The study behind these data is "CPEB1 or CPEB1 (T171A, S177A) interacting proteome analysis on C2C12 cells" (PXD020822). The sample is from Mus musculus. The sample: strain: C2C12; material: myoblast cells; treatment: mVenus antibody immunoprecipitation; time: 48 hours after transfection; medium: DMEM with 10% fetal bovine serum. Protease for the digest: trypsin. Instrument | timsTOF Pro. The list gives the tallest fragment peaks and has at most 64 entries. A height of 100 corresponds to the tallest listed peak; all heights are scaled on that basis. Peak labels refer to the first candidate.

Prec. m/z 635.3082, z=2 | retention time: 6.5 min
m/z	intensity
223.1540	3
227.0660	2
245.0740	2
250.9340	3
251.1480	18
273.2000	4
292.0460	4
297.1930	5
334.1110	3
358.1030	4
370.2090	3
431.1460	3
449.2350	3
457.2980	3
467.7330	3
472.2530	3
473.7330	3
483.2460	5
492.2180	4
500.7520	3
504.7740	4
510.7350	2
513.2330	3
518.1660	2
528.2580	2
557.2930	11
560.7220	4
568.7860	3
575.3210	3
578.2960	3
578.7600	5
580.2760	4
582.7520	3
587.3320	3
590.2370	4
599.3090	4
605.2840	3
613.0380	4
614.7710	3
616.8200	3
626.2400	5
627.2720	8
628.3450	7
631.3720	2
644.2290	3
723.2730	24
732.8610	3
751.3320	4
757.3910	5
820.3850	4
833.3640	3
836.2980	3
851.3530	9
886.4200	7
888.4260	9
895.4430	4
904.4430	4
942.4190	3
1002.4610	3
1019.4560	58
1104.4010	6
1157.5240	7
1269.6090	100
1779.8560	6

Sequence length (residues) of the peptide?
The peptide has 11 residues.

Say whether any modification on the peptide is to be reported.
No modifications to list.

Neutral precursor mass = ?
1268.602 Da, where the mass equals 2 times (m/z − 1.00728).

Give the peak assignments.
ion	m/z
y6	723.2730
y9	1019.4560
y10²⁺	578.7600
b2	251.1480
b10²⁺	568.7860
y2-H2O	245.0740
y7-H2O	833.3640
a2	223.1540
int. PYAEE	590.2370

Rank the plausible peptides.
LHPAKPYAEED
Confidence: 0.99

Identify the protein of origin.
Leucine zipper protein 1 (Luzp1, Q8R4U7), residues 1058 to 1068.

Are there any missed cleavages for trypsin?
No site was missed.